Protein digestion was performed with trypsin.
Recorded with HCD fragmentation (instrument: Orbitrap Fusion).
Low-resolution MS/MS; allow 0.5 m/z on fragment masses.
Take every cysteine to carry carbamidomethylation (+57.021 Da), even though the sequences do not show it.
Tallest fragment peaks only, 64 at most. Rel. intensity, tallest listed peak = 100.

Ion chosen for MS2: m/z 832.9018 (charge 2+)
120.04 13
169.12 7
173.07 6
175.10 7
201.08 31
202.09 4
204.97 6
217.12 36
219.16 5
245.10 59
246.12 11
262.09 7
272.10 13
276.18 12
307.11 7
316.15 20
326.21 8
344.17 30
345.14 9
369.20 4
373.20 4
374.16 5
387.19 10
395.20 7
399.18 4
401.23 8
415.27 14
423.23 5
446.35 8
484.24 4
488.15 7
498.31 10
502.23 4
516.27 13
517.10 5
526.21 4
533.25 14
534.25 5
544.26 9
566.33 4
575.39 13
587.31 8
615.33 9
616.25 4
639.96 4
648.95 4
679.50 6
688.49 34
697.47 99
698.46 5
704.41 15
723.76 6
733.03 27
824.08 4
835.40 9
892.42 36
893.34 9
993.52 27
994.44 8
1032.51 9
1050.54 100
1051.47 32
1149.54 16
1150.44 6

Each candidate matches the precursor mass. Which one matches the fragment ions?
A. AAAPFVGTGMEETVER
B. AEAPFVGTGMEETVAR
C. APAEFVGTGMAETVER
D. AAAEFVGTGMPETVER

The answer is B. How many b and y ions does each candidate match? 5 for A, 20 for B, 16 for C and 2 for D.

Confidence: very strong
Fragment annotation: {"120.04": "F immonium", "173.07": "a2+", "175.10": "y1+", "201.08": "b2+", "272.10": "b3+", "369.20": "b4+", "446.35": "y4+", "498.31": "b5-H2O+", "516.27": "b5+", "517.10": "b5+ 13C", "566.33": "y11-H2O++", "575.39": "y5+ or y11++", "587.31": "a6+", "615.33": "b6+", "616.25": "b6+ 13C", "648.95": "y12++", "688.49": "y13-H2O++", "697.47": "y13++", "704.41": "y6+", "733.03": "y14++", "824.08": "p-H2O++", "835.40": "y7+", "892.42": "y8+", "893.34": "y8+ 13C", "993.52": "y9+", "994.44": "y9+ 13C", "1032.51": "y10-H2O+", "1050.54": "y10+", "1051.47": "y10+ 13C", "1149.54": "y11+", "1150.44": "y11+ 13C"}